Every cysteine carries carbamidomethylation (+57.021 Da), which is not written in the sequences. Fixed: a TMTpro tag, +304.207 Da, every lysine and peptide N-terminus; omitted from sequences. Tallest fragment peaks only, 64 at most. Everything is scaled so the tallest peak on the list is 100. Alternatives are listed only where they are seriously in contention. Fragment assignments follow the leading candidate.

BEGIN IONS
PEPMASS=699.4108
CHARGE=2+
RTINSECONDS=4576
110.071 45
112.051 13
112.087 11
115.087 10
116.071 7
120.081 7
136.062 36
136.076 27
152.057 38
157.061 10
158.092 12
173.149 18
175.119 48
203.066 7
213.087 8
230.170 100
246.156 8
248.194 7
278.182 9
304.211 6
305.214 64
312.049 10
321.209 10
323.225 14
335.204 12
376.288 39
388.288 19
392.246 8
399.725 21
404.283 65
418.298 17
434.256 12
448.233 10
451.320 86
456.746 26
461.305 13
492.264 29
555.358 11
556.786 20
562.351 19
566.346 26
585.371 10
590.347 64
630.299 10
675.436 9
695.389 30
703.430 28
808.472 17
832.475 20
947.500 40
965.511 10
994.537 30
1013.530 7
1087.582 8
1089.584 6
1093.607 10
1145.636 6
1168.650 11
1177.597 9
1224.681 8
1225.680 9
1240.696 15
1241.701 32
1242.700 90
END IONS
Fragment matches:
- y1 +K, 451.320
- y2 +D, 566.346
- y3 +E, 695.389
- y4 +I, 808.472
- y6 +GE, 994.537
- b1 +V, 404.283
- b2 +G, 461.305
- b3 +E, 590.347
- b4 +I, 703.430
- b5 +E, 832.475
- b6 +D, 947.500
- a1, 376.288
- a3, 562.351
- a4, 675.436
- whole tag, 305.214
Peptide candidates: {"VGEIEDK": "99%"}
Modifications: only the fixed ones
Intensity explained: 38%
Cleavages seen: 6 of 6
Observed mass: 1396.807 Da

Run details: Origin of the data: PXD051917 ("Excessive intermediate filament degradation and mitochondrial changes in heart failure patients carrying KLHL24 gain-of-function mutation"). Species of origin: Homo sapiens. Proteins were digested with trypsin. Data were collected with HCD fragmentation on Orbitrap Exploris 480.